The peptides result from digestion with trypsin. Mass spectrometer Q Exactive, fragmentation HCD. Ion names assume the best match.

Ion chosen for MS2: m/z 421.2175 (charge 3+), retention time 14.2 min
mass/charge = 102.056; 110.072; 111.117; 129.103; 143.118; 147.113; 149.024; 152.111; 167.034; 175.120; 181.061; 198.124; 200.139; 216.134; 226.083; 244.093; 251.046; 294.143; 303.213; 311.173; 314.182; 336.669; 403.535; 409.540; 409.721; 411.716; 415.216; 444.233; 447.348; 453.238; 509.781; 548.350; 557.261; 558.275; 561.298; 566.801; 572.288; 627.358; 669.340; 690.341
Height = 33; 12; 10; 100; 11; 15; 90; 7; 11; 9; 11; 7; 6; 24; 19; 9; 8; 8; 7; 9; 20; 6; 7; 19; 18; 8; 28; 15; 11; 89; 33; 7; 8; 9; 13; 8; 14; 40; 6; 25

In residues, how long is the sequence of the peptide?
Peptide length = 10 residues.

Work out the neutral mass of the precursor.
M = (m/z − 1.00728) × 3 = 1260.631 Da.

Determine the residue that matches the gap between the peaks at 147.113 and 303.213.
The match is arginine (R): gap 156.100, residue mass 156.101.

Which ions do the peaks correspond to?
- y(1), 147.113
- y(2), 303.213
- y(2)^2, 152.111
- y(4), 561.298
- y(5), 690.341
- y(6)^2, 409.721
- y(7)^2, 453.238
- y(8)^2, 509.781
- y(9)^2, 566.801
- b(2), 244.093
- b(9)^2, 558.275
- y(1)-H2O, 129.103
- y(5)-H2O^2, 336.669
- y(7)-H2O^2, 444.233
- b(2)-H2O, 226.083
- a(1), 102.056
- precursor-H2O^3, 415.216
- int. SK-H2O, 198.124
- int. SK, 216.134

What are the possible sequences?
ENISKEEERK (99%)